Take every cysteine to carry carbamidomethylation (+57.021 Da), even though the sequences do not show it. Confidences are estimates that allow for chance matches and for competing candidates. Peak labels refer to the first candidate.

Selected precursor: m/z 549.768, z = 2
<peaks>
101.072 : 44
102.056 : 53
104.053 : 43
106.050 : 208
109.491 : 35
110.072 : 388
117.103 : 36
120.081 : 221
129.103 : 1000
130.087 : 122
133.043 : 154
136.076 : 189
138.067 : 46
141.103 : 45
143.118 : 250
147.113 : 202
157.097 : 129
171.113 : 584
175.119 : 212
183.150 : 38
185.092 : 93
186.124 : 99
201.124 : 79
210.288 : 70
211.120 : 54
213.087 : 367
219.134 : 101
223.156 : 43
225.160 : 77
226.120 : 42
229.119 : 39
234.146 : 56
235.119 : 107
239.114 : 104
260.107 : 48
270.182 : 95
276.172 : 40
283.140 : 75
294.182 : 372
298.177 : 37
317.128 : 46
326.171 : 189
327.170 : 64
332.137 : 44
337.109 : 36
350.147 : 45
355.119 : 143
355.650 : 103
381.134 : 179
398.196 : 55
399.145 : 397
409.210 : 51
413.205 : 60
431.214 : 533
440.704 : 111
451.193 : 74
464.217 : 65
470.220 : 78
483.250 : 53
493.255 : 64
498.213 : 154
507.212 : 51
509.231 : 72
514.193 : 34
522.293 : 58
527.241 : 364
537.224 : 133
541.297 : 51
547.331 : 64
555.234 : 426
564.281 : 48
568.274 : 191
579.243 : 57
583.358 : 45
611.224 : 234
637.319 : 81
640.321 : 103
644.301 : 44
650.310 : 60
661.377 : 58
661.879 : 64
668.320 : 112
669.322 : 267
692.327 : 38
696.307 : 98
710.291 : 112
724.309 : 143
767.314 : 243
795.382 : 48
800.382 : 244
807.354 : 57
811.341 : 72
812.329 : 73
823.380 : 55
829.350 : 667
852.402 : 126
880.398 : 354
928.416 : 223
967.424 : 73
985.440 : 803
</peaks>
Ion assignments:
106.05 y1 +S
219.13 y2 +L
431.21 y4 +PD
568.27 y5 +H
669.32 y6 +T
829.35 y7 +C
928.42 y8 +V
985.44 y9 +G
171.11 b2 +LG
270.18 b3 +V
668.32 b6 +CTH
880.40 b8 +PD
440.70 b8^2
201.12 y2-H2O
413.21 y4-H2O
811.34 y7-H2O
967.42 y9-H2O
650.31 b6-H2O
143.12 a2
640.32 a6
852.40 a8
317.13 internal-GVC
326.17 internal-PDL
350.15 internal-HPD
381.13 internal-CTH-H2O
399.15 internal-CTH
451.19 internal-THPD
498.21 internal-VCTH
110.07 imm(H)
133.04 imm(C(cam))
Best match: LGVCTHPDLS (secure, 99%)
PTMs: only the fixed ones | Share of listed intensity explained: 46% | Cleavages seen: 8 of 9 | Termini: one end was not made by the enzyme | Order not shown by the fragments: P7-D8

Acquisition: Source organism: Actinia fragacea. Sample details: extract: SDT buffer protein extract, trypsin digest. Digested with trypsin. The mass spectrometer used was Q Exactive HF, with HCD as the fragmentation method.